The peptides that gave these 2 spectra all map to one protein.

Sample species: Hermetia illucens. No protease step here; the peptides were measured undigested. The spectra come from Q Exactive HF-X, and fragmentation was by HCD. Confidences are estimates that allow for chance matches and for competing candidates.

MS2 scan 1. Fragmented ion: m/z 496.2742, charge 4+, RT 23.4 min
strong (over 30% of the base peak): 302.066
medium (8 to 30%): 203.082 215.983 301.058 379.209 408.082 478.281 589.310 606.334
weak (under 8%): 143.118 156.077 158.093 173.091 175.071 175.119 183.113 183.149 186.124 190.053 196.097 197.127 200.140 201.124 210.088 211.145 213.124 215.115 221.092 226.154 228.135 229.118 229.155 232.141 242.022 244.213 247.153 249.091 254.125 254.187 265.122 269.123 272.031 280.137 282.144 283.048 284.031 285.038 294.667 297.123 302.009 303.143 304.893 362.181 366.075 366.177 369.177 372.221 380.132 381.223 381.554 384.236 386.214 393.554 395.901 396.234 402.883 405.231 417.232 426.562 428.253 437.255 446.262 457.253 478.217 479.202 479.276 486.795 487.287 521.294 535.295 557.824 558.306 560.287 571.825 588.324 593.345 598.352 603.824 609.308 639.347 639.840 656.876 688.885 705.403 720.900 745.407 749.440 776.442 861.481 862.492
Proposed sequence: [Acetyl]-M[Oxidation]QKRKEPIHAVQVFGR (prob. 0.99)
Marked peaks: 158.093 y1-NH3; 175.119 y1; 190.053 b1; 215.115 y2-NH3; 232.141 y2; 362.181 y3-NH3; 379.209 y3; 402.883 b9+++; 426.562 b10+++; 457.253 y8++; 478.281 y4; 535.295 b8++; 589.310 y5-NH3; 598.352 y15+++; 603.824 b9++; 606.334 y5; 639.347 b10++; 688.885 b11++; 705.403 y6; 776.442 y7

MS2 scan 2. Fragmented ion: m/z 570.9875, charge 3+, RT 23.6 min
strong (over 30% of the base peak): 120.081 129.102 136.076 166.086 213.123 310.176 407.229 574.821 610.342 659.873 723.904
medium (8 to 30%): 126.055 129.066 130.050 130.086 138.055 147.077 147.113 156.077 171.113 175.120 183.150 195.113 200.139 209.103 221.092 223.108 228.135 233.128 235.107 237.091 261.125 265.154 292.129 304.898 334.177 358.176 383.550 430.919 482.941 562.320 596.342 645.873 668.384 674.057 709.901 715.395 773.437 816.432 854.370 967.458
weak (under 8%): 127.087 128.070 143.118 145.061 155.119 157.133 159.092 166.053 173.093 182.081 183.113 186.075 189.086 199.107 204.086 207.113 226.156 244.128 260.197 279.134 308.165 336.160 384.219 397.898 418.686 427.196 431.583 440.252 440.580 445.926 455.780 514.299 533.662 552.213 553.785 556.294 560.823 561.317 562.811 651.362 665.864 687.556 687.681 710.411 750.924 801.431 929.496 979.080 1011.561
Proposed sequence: MQKRKEPIHAVQVF (prob. 0.99)
Marked peaks: 120.081 immonium F; 166.086 y1; 265.154 y2; 407.229 y7++; 574.821 b9++; 610.342 b10++; 651.362 b11-NH3++; 659.873 b11++; 715.395 b12-NH3++; 723.904 b12++; 773.437 b13++; 801.431 b6

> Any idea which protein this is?
Small ribosomal subunit protein uS9 (HERILL_LOCUS9348, A0A7R8UTT0).

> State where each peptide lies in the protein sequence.
MQKRKEPIHAVQVF (1-14), MQKRKEPIHAVQVFGR (1-16).

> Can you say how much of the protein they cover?
The sequence coverage is 16 of 147 residues, equal to 11%.